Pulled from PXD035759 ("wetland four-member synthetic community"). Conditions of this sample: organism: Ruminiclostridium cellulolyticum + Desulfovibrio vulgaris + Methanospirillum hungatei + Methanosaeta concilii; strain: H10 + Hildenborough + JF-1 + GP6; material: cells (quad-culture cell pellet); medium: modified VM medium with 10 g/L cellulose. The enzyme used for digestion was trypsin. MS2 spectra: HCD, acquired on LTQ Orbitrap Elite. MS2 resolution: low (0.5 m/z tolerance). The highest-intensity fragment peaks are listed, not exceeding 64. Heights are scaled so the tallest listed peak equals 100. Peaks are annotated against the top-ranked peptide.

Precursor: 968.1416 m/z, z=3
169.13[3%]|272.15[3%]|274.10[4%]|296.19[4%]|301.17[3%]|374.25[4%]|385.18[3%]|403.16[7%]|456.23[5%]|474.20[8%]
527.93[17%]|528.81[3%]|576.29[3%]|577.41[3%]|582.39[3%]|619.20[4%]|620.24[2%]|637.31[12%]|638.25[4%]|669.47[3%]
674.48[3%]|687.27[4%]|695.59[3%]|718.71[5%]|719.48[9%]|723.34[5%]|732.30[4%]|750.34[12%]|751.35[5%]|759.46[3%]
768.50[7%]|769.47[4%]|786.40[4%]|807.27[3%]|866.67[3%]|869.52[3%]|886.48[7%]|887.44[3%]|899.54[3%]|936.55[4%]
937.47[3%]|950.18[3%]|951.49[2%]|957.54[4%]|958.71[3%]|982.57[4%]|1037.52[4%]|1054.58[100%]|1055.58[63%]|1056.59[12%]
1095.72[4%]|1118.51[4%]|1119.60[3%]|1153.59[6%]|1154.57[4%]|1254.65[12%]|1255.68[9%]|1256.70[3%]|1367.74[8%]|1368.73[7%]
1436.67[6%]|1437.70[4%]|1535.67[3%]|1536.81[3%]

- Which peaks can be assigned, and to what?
  374.25: y3
576.29: y5
723.34: y6
886.48: y7
957.54: y8
1054.58: y9
527.93: y9++
1153.59: y10
1254.65: y11
1367.74: y12
274.10: b3
403.16: b4
474.20: b5
637.31: b6
750.34: b7
807.27: b8
936.55: b9
1436.67: b14
1535.67: b15
768.50: b15++
385.18: b4-H2O
456.23: b5-H2O
732.30: b7-H2O
1118.51: b11-H2O
674.48: b13-H2O++
759.46: b15-H2O++
638.25: b6 13C
751.35: b7 13C
887.44: y7 13C
937.47: b9 13C
958.71: y8 13C
1055.58: y9 13C
1119.60: b11-H2O 13C
1154.57: y10 13C
1255.68: y11 13C
1368.73: y12 13C
1437.70: b14 13C
1536.81: b15 13C

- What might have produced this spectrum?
  1) SDAEAYLGETVTQAVITVPAYFSDAQR (firm)

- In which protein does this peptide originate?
  Chaperone protein DnaK (dnaK, B8I305, Ruminiclostridium cellulolyticum), residues 101 to 127.

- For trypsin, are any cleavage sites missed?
  The peptide contains none.

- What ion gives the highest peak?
  For m/z 1054.58, the assignment is y9: the last 9 residues (PAYFSDAQR), charge 1+.